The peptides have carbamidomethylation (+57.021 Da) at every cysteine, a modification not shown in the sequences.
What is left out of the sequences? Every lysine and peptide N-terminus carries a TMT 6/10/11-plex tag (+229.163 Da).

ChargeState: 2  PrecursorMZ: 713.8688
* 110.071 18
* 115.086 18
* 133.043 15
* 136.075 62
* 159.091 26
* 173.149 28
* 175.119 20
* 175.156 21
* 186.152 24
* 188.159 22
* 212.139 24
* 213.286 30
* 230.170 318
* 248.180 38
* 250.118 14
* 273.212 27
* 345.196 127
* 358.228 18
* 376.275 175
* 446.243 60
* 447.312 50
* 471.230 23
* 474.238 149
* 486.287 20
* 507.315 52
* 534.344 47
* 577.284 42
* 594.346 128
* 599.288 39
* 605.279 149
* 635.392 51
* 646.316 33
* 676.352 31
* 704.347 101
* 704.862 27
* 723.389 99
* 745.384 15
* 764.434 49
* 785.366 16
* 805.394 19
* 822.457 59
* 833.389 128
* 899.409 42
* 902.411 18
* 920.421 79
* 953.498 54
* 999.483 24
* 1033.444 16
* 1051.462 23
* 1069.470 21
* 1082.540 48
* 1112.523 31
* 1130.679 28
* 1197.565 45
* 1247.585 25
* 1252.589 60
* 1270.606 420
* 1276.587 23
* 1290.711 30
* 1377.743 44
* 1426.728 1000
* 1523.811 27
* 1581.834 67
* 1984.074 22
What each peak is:
376.275  y1+
507.315  y2+
594.346  y3+
723.389  y4+
822.457  y5+
953.498  y6+
1082.540  y7+
345.196  b1+
474.238  b2+
605.279  b3+
704.347  b4+
833.389  b5+
920.421  b6+
1051.462  b7+
902.411  b6-H2O+
1033.444  b7-H2O+
446.243  a2+
577.284  a3+
676.352  a4+
805.394  a5+
704.862  precursor-H2O++
1426.728  precursor+
230.170  intact tag
Possible identities: {"DEMVESMK": "99%"}
Molecular formula: C54[13C]8H105N11[15N]2O20S2
Calculated mass: 1425.7249 Da
Backbone bonds with an ion: 7 of 7
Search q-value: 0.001
Protein: 14-3-3 protein epsilon (YWHAE, P62258)
Neutral mass: 1425.723 Da
Specificity: one end was not made by the enzyme

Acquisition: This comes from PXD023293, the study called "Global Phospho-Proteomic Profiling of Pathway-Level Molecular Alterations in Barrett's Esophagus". Species of origin: Homo sapiens. The sample: material: esophageal biopsy; multiplexed: Barrett's esophagus, paired adjacent normal and non-Barrett's control biopsies. The proteins were cleaved with trypsin. Acquisition instrument: Q Exactive HF-X. The peak lists were processed by MaxQuant, which moves fragments of known charge to their 1+ m/z.